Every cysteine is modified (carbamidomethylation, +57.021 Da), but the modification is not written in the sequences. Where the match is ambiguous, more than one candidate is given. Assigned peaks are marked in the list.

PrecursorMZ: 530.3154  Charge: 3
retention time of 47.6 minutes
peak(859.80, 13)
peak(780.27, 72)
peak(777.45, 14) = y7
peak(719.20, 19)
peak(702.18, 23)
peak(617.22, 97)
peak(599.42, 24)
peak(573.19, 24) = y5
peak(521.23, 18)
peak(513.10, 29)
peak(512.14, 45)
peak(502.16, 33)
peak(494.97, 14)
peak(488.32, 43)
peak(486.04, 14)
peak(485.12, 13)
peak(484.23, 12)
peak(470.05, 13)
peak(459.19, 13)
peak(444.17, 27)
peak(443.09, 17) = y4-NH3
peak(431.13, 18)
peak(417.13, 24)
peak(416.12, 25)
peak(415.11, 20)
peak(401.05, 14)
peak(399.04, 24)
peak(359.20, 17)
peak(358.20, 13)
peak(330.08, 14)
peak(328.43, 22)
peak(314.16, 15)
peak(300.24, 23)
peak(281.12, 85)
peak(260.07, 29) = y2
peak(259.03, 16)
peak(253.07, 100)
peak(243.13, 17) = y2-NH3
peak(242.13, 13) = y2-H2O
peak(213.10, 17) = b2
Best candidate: IVDGKEAVGFLVTIK
Est. probability: 90%
Formula: C74H125N17O21 | Monoisotopic mass: 1587.9236 Da | Mass error: +0.5 ppm | Bond coverage: 4 of 14 | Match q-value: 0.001 | Protein: Dihydrolipoyllysine-residue succinyltransferase component of 2-oxoglutarate dehydrogenase complex (odhB, P16263) | Neutral mass: 1587.924 Da | Order not fixed by the main ion series: I1-V2, D3-V8, G9-F10, L11-T13, I14-K15

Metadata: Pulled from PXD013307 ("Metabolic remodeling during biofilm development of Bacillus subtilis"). Species of origin: Bacillus subtilis subsp. subtilis NCIB 3610 = ATCC 6051 = DSM 10. Peptides were generated by digestion with trypsin. Fragmented using HCD. The fragment scans are low resolution (about ±0.5 m/z).